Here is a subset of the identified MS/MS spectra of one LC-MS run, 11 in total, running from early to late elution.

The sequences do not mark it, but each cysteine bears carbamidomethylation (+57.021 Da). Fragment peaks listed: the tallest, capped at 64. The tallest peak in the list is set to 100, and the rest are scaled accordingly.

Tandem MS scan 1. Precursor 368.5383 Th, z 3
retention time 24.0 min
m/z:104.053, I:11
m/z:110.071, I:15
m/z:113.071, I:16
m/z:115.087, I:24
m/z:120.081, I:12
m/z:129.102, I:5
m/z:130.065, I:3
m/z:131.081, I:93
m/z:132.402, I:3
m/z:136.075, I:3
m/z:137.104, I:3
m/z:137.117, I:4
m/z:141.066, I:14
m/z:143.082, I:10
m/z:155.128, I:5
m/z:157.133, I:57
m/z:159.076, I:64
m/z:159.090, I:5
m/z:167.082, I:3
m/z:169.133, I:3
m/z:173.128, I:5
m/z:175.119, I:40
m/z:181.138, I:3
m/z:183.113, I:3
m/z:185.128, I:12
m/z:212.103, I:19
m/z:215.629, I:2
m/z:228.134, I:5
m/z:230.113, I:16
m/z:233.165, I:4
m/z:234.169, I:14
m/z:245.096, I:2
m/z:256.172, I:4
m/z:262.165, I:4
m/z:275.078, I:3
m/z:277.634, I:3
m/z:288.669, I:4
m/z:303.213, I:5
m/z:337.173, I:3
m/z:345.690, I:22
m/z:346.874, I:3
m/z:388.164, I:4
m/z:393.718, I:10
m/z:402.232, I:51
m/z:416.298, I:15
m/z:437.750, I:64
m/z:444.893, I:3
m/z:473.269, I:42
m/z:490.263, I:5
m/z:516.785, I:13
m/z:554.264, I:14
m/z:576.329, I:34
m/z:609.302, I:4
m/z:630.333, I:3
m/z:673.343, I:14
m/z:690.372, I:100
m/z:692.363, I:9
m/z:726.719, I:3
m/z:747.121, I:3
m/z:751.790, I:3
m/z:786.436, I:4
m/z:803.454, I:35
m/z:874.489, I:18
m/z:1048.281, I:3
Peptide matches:
* ASAALNCLKR (prob. 99%)
Mods: only the fixed ones
Molecular formula: C45H82N16O14S
Organism: Homo sapiens
Precursor neutral mass: 1102.593 Da
Matched peaks:
690.37: y5
131.08: a2
159.08: b2
437.75: y7++
157.13: int(AL-CO)
402.23: y6++
473.27: y8++
175.12: y1
803.45: y6
576.33: y4
115.09: int(AA-CO)
345.69: y5++
212.10: b3-H2O
874.49: y7
230.11: b3
416.30: y3
141.07: b2-H2O
673.34: y5-NH3
516.79: y9++
185.13: int(AL)
143.08: int(AA)
393.72: y6-NH3++
228.13: int(LN)
303.21: y2
388.16: int(LNC)
288.67: y4++
786.44: y6-NH3
337.17: y5-NH3++

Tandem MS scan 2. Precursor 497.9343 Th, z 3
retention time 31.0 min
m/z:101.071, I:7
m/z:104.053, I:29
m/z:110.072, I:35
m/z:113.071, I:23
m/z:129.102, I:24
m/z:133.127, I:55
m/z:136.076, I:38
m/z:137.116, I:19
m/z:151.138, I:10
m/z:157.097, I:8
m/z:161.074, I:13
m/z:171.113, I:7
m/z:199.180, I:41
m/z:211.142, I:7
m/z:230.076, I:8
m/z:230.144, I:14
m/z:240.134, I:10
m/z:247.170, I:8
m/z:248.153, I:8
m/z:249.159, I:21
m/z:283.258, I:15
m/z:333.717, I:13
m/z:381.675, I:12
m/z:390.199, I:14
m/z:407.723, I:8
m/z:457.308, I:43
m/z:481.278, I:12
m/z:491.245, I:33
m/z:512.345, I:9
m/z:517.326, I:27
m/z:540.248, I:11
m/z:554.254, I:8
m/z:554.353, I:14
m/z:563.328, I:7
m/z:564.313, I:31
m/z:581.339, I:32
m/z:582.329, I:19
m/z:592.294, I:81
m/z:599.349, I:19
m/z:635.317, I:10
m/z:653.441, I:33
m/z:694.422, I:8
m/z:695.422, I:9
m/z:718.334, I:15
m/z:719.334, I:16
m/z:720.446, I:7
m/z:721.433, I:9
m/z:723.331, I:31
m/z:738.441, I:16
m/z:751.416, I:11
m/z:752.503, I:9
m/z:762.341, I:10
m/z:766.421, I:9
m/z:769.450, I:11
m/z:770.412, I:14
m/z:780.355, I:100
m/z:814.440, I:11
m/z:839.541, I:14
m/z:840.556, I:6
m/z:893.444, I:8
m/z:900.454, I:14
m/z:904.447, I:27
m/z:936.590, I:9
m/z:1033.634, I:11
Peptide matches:
* QKALGTLGMTTNEK (prob. 90%)
Mods: none
Molecular formula: C62H110N18O22S
Organism: Homo sapiens
Precursor neutral mass: 1490.781 Da
Matched peaks:
780.36: y7
592.29: y5
491.25: y4
581.34: b6-H2O
723.33: y6
104.05: imm(M)
129.10: y1-H2O
582.33: b6-NH3
599.35: b6
390.20: y3
381.68: y7-H2O++
481.28: b5-NH3
769.45: b8
762.34: y7-H2O
240.13: b2-NH3
694.42: b7-H2O
893.44: y8
101.07: a1

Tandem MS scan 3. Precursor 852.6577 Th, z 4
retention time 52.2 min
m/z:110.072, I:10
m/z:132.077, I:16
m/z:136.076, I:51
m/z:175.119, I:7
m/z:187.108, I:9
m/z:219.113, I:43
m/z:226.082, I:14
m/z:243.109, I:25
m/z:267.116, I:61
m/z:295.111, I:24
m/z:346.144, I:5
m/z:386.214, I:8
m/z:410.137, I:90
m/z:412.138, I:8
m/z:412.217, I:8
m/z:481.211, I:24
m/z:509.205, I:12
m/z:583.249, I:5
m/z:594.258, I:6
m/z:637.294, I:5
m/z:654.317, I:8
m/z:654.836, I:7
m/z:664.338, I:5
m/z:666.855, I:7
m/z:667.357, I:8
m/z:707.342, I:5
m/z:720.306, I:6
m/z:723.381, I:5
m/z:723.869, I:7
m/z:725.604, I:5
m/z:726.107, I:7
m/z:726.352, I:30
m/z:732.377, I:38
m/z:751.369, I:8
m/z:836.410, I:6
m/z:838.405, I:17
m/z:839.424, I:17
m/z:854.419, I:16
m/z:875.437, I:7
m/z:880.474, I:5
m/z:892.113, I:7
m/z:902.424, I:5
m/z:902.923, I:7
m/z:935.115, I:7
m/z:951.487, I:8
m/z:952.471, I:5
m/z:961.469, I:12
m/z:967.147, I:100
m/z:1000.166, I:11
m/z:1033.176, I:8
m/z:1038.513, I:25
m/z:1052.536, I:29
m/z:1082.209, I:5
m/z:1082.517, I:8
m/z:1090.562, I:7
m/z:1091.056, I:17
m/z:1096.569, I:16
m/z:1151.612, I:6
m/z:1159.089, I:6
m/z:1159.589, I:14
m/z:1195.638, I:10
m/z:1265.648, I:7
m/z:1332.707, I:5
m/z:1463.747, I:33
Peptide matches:
* YMDVPENNQHGYEAGSVALHVEKLPNEPNR (prob. 90%)
Mods: none
Molecular formula: C147H223N43O49S
Organism: Homo sapiens
Precursor neutral mass: 3406.602 Da
Matched peaks:
967.15: y26+++
410.14: b3
267.12: a2
136.08: imm(Y)
726.35: y6
1038.51: y28+++
295.11: b2
481.21: a4
1091.06: y20++ 13C
1096.57: y9
1159.59: y21++ 13C
509.21: b4
1000.17: y27+++
1195.64: y10
110.07: imm(H)
187.11: int(SV)
386.21: y3
667.36: y11++ 13C
1090.56: y20++
666.86: y11++
175.12: y1
720.31: int(PENNQH)
1159.09: y21++
1332.71: y11
346.14: int(MDV)
583.25: int(PENNQ)
880.47: y16++
Looks chimeric with: NQPTNVTLSSGFVADR [z=2] - b2 243.11, b6 654.32, y6 664.34, y7 751.37, y8 838.41, y9 951.49, y10 1052.54, y11 1151.61, y12 1265.65, y14 1463.75

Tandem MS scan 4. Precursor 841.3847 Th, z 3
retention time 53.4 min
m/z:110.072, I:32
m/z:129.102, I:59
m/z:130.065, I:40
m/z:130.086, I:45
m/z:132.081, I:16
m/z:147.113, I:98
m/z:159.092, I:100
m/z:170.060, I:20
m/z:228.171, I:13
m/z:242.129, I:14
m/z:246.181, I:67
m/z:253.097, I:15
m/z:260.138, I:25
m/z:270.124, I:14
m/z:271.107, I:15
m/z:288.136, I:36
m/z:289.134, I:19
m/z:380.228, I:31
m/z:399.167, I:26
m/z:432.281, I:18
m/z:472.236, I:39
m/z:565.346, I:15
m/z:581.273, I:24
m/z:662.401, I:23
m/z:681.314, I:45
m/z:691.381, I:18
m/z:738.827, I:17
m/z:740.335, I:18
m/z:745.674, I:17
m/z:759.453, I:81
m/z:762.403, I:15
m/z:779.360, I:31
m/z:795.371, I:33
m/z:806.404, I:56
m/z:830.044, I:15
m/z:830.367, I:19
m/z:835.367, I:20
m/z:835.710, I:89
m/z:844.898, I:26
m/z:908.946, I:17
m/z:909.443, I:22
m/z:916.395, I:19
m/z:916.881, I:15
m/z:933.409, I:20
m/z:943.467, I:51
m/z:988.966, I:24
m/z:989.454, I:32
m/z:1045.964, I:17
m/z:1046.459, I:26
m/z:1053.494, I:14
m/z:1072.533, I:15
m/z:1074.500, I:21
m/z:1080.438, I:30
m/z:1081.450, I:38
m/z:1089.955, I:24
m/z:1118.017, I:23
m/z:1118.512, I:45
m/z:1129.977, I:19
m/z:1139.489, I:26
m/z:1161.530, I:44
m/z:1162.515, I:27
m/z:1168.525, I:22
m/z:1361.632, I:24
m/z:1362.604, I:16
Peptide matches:
* WTEECKVLDAESMHDCVSVVK (prob. 99%)
Mods: only the fixed ones
Molecular formula: C106H168N28O37S3
Organism: Homo sapiens
Precursor neutral mass: 2521.132 Da
Matched peaks:
159.09: imm(W)
147.11: y1
835.71: p-NH3+++
246.18: y2
129.10: y1-H2O
806.40: y7
943.47: y8
130.09: y1-NH3
681.31: b11++
1118.51: y19++ 13C
1161.53: b9
472.24: y8++
288.14: b2
795.37: y14++
110.07: imm(H)
779.36: y20+++
1080.44: b18-H2O++
844.90: y15++
399.17: b3-H2O
260.14: a2
581.27: b9++
1361.63: y12
988.97: y17++
1118.02: y19++
909.44: y16++ 13C
1168.53: y20++
1074.50: y9
835.37: p-H2O+++
933.41: b7
289.13: int(CK)
1129.98: b19-H2O++
916.40: b15++
691.38: y6
432.28: y4
745.67: y19+++
908.95: y16++
738.83: y13++
1053.49: y18++
270.12: b2-H2O
228.17: y2-H2O

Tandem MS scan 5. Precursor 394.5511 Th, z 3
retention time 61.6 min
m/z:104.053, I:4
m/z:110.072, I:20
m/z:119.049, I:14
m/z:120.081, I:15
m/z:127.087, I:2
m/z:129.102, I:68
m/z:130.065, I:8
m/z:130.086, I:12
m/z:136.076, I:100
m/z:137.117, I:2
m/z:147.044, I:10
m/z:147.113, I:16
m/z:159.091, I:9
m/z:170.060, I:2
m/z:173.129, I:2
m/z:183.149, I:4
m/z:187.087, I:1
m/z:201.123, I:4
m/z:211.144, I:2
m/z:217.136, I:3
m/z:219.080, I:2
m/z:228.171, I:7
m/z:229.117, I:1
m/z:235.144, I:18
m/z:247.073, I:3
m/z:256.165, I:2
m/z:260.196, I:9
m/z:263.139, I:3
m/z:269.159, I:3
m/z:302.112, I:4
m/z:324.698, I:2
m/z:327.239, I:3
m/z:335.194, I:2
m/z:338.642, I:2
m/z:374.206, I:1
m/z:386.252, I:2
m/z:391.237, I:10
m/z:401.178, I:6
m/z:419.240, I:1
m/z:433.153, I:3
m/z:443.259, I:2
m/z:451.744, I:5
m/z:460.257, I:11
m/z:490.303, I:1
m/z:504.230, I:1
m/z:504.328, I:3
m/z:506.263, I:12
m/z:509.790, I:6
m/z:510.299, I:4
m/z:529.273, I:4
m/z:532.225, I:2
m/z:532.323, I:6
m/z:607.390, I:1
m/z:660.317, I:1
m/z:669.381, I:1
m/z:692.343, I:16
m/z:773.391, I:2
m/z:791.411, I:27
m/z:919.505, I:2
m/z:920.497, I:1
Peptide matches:
* YVKVWDMLK (prob. 99%)
Mods: none
Molecular formula: C57H88N12O13S
Organism: Homo sapiens
Precursor neutral mass: 1180.631 Da
Matched peaks:
136.08: imm(Y)
129.10: y1-H2O
791.41: b6
235.14: a2
147.11: y1
692.34: y5
130.09: y1-NH3
506.26: y4
460.26: y7++
391.24: b3
159.09: imm(W)
260.20: y2
228.17: int(VK)
509.79: y8++
401.18: int(VWD)
451.74: y7-NH3++
302.11: int(WD)
104.05: imm(M)
529.27: int(KVWD)
247.07: int(DM)
263.14: b2
433.15: int(WDM)
327.24: int(VKV)
919.51: y7
219.08: int(DM-CO)
532.23: int(VWDM)
773.39: b6-H2O
490.30: b4
374.21: b3-NH3

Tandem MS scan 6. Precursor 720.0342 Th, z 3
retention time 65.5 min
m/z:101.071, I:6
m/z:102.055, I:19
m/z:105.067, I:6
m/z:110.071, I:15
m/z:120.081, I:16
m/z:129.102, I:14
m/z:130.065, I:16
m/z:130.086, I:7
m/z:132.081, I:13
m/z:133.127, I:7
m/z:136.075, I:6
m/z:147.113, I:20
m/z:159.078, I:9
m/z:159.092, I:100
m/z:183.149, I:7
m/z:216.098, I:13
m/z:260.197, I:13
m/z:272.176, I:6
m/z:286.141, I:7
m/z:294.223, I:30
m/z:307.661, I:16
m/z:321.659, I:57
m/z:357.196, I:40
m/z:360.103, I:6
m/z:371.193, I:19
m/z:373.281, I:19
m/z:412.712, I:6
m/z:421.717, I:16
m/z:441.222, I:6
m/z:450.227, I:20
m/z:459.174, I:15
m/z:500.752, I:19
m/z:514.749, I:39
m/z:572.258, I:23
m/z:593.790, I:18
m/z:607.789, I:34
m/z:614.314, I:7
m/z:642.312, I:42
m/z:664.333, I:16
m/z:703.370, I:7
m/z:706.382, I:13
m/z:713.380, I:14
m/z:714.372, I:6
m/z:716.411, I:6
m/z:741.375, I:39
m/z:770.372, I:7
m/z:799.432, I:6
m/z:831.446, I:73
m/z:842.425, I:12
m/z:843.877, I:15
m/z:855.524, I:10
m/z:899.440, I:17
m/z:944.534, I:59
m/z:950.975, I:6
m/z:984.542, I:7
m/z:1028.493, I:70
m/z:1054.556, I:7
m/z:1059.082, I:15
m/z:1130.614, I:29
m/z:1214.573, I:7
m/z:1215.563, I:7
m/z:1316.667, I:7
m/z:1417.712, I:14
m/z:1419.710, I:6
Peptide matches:
* HRYNAVTGEWLDDEVLIK (prob. 99%)
Mods: none
Molecular formula: C97H148N26O30
Organism: Homo sapiens
Precursor neutral mass: 2157.081 Da
Matched peaks:
159.09: imm(W)
831.45: y7
1028.49: b9
944.53: y8
321.66: b5++
642.31: b5
514.75: b9++
741.38: b6
607.79: b10++
1130.61: y9
147.11: y1
450.23: b8++
373.28: y3
371.19: b6++
102.06: imm(E)
899.44: b8
421.72: b7++
664.33: b11++
110.07: imm(H)
459.17: int(DDEV)
843.88: b14++
713.38: a6
129.10: y1-H2O
1417.71: y12
260.20: y2
842.43: b7
159.08: int(TG)
286.14: b4++
130.09: y1-NH3
1316.67: y11
614.31: a5
1214.57: b10
716.41: y6
441.22: b8-H2O++
360.10: int(DDE)
412.71: b7-H2O++
136.08: imm(Y)

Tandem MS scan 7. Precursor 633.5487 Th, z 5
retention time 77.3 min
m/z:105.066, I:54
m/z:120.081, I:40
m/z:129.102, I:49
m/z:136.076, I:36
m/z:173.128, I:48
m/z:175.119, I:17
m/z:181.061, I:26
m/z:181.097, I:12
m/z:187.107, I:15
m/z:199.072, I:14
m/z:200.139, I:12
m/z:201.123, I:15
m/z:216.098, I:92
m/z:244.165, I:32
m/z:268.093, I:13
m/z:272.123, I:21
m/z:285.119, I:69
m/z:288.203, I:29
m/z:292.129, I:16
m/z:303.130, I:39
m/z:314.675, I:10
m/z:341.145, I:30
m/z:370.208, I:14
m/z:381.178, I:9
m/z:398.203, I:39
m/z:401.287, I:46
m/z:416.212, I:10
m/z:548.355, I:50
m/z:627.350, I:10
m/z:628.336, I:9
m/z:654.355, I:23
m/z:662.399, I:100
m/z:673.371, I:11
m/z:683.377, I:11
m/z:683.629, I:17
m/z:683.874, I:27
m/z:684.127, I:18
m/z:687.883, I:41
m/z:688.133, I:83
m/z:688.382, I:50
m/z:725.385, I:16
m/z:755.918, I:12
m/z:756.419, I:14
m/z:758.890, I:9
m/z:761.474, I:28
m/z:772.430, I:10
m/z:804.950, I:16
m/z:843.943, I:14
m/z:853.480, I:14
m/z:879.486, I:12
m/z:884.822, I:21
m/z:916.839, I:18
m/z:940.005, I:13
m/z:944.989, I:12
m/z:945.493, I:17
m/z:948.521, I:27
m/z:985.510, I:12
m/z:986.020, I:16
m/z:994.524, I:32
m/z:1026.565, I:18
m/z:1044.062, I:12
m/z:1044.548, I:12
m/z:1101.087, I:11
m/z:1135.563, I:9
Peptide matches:
* SQSLPGADSLLAKPIDKQHTDTVVNFLIR (prob. 90%)
Mods: none
Molecular formula: C140H231N39O44
Organism: Homo sapiens
Precursor neutral mass: 3162.707 Da
Matched peaks:
662.40: y5
216.10: b2
285.12: b3-H2O
548.36: y4
173.13: int(SL-CO)
401.29: y3
120.08: imm(F)
398.20: b4-H2O
303.13: b3
341.15: int(PGAD)
288.20: y2
761.47: y6
948.52: y16++
916.84: y25+++
175.12: y1
201.12: int(SL)
199.07: b2-NH3
940.01: y16-NH3++
1044.55: b20++
200.14: int(AK)
683.38: b14++
416.21: b4

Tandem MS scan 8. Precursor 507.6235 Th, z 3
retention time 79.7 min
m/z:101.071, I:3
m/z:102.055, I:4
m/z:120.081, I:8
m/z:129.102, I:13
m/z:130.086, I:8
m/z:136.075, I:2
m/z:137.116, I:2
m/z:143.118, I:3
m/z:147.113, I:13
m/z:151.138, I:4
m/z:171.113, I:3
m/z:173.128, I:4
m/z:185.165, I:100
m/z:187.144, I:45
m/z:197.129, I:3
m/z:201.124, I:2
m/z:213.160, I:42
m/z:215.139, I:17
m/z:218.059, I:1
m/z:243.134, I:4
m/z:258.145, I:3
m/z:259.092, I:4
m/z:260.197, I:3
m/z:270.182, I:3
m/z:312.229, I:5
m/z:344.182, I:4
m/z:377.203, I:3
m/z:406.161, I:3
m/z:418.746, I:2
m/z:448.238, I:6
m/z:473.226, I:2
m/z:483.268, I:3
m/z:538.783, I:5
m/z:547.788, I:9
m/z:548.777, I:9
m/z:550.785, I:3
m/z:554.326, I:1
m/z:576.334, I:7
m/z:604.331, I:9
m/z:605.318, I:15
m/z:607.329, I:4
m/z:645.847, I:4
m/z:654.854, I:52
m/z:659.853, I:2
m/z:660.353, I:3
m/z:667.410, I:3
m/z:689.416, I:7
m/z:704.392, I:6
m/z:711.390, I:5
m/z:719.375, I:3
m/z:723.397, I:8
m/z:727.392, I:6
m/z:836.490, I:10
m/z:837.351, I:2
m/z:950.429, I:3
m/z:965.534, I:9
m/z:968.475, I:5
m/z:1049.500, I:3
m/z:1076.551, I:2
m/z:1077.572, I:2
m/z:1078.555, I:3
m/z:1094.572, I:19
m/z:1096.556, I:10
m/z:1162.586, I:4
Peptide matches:
* LVTLEEFLKATEK (prob. 99%)
Mods: none
Molecular formula: C70H117N15O22
Organism: Homo sapiens
Precursor neutral mass: 1519.849 Da
Matched peaks:
185.17: a2
654.85: y11++
187.14: int(TL-CO)
213.16: b2
1094.57: y9
215.14: int(TL)
147.11: y1
129.10: y1-H2O
836.49: y7
604.33: y10++
965.53: y8
547.79: y9++
130.09: y1-NH3
120.08: imm(F)
689.42: y6
576.33: y5
704.39: y12++
448.24: y4
538.78: y9-H2O++
173.13: int(VT-CO)
102.06: imm(E)
344.18: int(TLE)
243.13: int(LE)
259.09: int(EE)
645.85: y11-H2O++
377.20: y3
406.16: int(EEF)
258.15: y2-H2O
483.27: y8++
197.13: int(TL-H2O)
201.12: int(VT)
473.23: int(TLEE)
418.75: y7++
1076.55: y9-H2O

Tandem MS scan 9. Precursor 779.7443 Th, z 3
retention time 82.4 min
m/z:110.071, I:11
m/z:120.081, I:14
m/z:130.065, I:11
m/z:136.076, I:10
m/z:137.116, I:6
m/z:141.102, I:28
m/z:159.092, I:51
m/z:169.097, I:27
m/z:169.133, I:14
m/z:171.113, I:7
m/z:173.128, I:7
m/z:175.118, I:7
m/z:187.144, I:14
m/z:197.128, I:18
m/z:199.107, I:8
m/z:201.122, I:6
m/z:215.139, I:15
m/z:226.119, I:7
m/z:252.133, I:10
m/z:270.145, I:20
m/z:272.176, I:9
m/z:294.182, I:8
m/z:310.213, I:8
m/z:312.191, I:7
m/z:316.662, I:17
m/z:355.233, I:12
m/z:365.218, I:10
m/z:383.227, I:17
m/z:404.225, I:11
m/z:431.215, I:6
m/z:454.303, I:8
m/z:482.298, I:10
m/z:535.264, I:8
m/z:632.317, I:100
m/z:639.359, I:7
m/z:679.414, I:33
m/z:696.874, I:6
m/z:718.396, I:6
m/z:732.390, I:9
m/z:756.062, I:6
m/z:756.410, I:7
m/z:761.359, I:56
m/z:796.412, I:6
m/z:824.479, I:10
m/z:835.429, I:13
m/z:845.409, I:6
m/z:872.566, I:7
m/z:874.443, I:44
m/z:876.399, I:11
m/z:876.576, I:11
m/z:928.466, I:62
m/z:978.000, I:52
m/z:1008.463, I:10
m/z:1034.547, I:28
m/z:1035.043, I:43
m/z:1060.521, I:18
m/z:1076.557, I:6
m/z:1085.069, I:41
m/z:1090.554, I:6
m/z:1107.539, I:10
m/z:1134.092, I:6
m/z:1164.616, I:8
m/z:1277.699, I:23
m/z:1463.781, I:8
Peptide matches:
* APTLVWRPGGELWIEPMGTAR (prob. 99%)
Mods: none
Molecular formula: C107H165N29O28S
Organism: Homo sapiens
Precursor neutral mass: 2336.211 Da
Matched peaks:
632.32: y6
928.47: y16++
761.36: y7
978.00: y17++
159.09: imm(W)
874.44: y8
1035.04: y18++ 13C
1085.07: y19++
1034.55: y18++
141.10: a2
169.10: b2
1277.70: b12
270.15: b3
1060.52: y9
197.13: int(TL-H2O)
383.23: b4
316.66: y6++
215.14: int(TL)
187.14: int(TL-CO)
835.43: y15++
355.23: a4
404.23: y4
252.13: b3-H2O
365.22: b4-H2O
482.30: b5
824.48: b7
732.39: b13++
454.30: a5
1164.62: b11
535.26: y5
199.11: int(PT)
294.18: int(PTL-H2O)
1463.78: b13
171.11: int(PT-CO)
639.36: b12++
175.12: y1
312.19: int(PTL)
1076.56: y19-NH3++
756.06: y20+++

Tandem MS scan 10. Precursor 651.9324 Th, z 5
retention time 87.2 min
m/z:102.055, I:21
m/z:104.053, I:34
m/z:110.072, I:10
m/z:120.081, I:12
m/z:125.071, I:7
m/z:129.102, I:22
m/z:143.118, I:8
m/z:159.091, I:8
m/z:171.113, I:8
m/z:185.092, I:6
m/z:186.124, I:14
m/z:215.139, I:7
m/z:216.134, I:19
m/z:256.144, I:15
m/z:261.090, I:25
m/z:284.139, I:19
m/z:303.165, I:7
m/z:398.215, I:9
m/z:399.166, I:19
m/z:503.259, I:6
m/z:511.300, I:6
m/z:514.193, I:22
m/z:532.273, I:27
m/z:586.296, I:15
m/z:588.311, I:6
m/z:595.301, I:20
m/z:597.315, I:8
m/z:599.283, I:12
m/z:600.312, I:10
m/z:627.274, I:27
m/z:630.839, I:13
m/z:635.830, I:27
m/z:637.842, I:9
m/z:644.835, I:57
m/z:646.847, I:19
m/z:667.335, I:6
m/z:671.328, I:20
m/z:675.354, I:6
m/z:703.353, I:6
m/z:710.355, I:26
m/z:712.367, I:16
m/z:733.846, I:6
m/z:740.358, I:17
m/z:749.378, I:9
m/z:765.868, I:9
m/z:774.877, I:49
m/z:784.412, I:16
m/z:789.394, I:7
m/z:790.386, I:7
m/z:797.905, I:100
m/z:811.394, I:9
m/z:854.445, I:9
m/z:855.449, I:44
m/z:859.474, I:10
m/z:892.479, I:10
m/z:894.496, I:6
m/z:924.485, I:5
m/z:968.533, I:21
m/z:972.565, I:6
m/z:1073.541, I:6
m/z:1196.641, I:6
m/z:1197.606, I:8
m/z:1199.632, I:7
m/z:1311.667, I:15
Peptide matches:
* SKSPSPVHGAGPSVMEIPWDDLIALCINHK (prob. 99%)
Mods: only the fixed ones
Molecular formula: C144H227N39O43S2
Organism: Homo sapiens
Precursor neutral mass: 3254.626 Da
Matched peaks:
797.91: y13++
644.84: b14++
774.88: b16++
855.45: y7
104.05: imm(M)
627.27: int(PWDDL)
635.83: b14-H2O++
532.27: y13+++
710.36: b15++
261.09: int(ME)
129.10: y1-H2O
514.19: int(PWDD)
968.53: y8
102.06: imm(E)
595.30: b13++
671.33: y5
399.17: int(PWD)
284.14: b6-NH3++
216.13: b2
740.36: int(PWDDLI)
784.41: y6
1311.67: y11
586.30: b13-H2O++
110.07: imm(H)
765.87: b16-H2O++
854.45: y14++
398.22: y3
749.38: y12++
159.09: imm(W)
789.39: y13-NH3++
303.17: b3
511.30: y4
1196.64: y10
503.26: b11++
185.09: int(SP)

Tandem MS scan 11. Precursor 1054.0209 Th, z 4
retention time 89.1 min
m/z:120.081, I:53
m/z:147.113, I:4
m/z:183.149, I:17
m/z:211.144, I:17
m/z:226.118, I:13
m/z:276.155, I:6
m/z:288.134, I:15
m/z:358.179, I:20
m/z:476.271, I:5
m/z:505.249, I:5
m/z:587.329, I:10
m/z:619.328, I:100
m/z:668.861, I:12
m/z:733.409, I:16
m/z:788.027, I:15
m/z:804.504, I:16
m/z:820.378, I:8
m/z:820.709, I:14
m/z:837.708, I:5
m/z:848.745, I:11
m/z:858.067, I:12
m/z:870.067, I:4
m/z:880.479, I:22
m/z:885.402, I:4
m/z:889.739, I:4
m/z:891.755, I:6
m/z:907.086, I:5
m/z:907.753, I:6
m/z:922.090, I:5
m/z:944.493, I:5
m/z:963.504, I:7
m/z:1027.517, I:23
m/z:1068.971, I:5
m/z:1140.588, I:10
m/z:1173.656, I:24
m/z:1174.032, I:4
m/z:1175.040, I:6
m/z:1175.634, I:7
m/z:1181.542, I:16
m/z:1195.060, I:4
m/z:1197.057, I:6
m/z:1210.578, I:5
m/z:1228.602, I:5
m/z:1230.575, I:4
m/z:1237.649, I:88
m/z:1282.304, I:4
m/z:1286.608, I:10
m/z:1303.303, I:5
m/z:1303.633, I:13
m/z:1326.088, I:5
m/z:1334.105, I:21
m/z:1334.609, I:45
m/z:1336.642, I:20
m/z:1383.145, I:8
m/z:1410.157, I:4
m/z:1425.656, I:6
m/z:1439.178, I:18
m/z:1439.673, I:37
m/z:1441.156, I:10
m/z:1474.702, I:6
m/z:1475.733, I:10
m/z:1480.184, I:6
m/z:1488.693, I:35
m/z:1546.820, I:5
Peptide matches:
* ASFPQGPIGGANRDISILQCHGDCDPLVPLM(+15.99)FGSLTVEK (prob. 90%)
Mods: oxidation on M31
Molecular formula: C183H290N50O58S3
Organism: Homo sapiens
Precursor neutral mass: 4212.054 Da
Matched peaks:
619.33: y11++
1237.65: y11
120.08: imm(F)
1334.61: b25++ 13C
1439.67: b27++ 13C
1173.66: y11-CH4SO
1027.52: y9
880.48: y8
1334.11: b25++
358.18: int(PLM(+15.99))
1439.18: b27++
211.14: int(PI)
183.15: int(PI-CO)
733.41: y7
288.13: b3-H2O
1303.63: y36+++ 13C
226.12: int(PQ)
668.86: y12++
1140.59: y10
587.33: y11-CH4SO++
1480.18: b28-NH3++
276.16: y2
922.09: b26+++
476.27: y4
1303.30: y36+++
505.25: y9-H2O++
147.11: y1
889.74: b25+++

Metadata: organism=Homo sapiens. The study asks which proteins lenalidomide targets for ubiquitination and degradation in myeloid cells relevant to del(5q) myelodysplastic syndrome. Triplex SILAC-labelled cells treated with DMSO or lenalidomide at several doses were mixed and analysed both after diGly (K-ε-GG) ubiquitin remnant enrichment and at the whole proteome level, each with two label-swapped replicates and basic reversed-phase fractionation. Sample conditions: extract: whole proteome; method: triplex SILAC (light/medium/heavy), basic reversed-phase fractionation, Q Exactive; silac mix: light DMSO, medium lenalidomide 1 uM, heavy lenalidomide 10 uM; fraction: 01. Proteins were subjected to digestion with trypsin. Note that fragmentation was by HCD.